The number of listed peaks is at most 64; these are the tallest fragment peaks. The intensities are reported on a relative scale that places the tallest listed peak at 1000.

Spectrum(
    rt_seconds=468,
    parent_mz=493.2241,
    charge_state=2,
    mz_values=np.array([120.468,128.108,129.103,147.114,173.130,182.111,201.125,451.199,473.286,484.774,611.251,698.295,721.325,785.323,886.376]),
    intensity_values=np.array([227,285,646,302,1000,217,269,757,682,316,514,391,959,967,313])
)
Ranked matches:
1. VTSSGM(ox)MEK 50%
2. VTSSGMM(ox)EK 50%
Observed mass: 984.434 Da
Fragment matches, taking the likeliest candidate: y1-18 (129.103), y1 (147.114), a2 (173.130), b2 (201.125), y5 (611.251), y6 (698.295), y7-64 (721.325), y7 (785.323), y8 (886.376)

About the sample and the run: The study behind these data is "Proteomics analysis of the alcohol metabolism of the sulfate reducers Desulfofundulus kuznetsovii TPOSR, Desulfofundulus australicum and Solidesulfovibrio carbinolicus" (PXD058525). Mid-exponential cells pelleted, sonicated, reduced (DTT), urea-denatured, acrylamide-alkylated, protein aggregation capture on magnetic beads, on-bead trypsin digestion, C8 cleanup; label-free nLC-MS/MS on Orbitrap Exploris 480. Recorded for this sample: material: cells; genotype: wild type; treatment: electron donor: methanol; dose: 20 mM; medium: sulfate basal medium with cobalt and vitamin B12; time: mid-exponential phase. Proteins were subjected to digestion with trypsin. The instrument was Orbitrap Exploris 480, and the fragmentation method was HCD.